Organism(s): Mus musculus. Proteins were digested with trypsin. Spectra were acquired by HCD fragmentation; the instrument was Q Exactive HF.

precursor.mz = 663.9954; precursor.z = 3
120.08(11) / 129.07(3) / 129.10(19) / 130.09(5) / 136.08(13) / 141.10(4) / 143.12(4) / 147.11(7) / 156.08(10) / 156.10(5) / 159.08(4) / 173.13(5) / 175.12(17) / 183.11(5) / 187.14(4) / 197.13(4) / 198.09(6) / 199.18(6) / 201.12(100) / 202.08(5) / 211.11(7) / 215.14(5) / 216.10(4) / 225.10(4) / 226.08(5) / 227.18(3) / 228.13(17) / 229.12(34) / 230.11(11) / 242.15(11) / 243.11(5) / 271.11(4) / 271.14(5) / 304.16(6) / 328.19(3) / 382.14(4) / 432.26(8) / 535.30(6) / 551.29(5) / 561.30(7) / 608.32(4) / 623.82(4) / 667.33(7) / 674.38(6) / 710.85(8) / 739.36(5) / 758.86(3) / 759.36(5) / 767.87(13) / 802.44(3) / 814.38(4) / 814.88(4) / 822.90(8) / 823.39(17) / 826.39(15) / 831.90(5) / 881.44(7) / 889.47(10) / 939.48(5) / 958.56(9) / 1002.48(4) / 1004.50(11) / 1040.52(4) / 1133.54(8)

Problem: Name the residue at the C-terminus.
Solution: R, arginine.

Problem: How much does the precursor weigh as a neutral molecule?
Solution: 1988.964 Da = 3 × (m/z − 1.00728).

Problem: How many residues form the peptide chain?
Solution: Length: 17 residues.

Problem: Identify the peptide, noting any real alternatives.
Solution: DIVQNSSLEDSQIEKER
Probability: 0.99

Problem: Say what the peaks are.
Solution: 201.12 -> a2; 229.12 -> b2; 228.13 -> int. VQ; 823.39 -> y14-NH3^2; 175.12 -> y1; 767.87 -> y13^2; 242.15 -> int. QI; 1004.50 -> y8; 889.47 -> y7; 1133.54 -> y9; 710.85 -> y12^2; 432.26 -> y3; 822.90 -> y14-H2O^2; 881.44 -> y15^2; 561.30 -> y4; 211.11 -> b2-H2O; 667.33 -> y11^2; 198.09 -> int. SQ-H2O; 304.16 -> y2; 674.38 -> y5; 831.90 -> y14^2; 243.11 -> int. QN; 759.36 -> y13-NH3^2; 202.08 -> int. NS; 216.10 -> int. SQ; 623.82 -> y10^2; 802.44 -> y6; 328.19 -> b3; 758.86 -> y13-H2O^2

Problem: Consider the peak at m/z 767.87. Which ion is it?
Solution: m/z 767.87 is due to y13^2, that is, the last 13 residues (NSSLEDSQIEKER), charge 2+.